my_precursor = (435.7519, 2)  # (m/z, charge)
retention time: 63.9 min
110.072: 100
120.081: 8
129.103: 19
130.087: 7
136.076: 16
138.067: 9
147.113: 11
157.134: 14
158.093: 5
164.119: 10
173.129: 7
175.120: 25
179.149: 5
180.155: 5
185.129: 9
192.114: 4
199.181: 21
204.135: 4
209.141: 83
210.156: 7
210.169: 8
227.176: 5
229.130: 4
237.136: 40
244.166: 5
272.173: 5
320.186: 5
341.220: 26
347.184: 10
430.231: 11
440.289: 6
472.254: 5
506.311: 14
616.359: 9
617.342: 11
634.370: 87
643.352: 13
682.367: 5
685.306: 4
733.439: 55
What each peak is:
y(1) +R: 175.120
y(4) +FLA: 506.311
y(5) +Q: 634.370
y(6) +V: 733.439
b(2) +HV: 237.136
y(1)-NH3: 158.093
y(2)-NH3: 229.130
y(5)-NH3: 617.342
b(3)-H2O: 347.184
a(2): 209.141
int(LA-CO): 157.134
int(LA): 185.129
H immonium: 110.072
F immonium: 120.081
Possible identities:
- HVQFLAR (very high)
Modified residues: none | Precursor error: +2.4 ppm | Protein match: Mitochondrial ribosomal protein S21, isoform A (mRpS21, Q8I0J3) | Taxon: Drosophila melanogaster | Observed mass: 869.489 Da

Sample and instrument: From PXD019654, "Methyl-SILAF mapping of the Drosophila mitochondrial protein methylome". The sample originates from Drosophila melanogaster. The proteins underwent trypsin digestion. MS2 fragmentation method: HCD.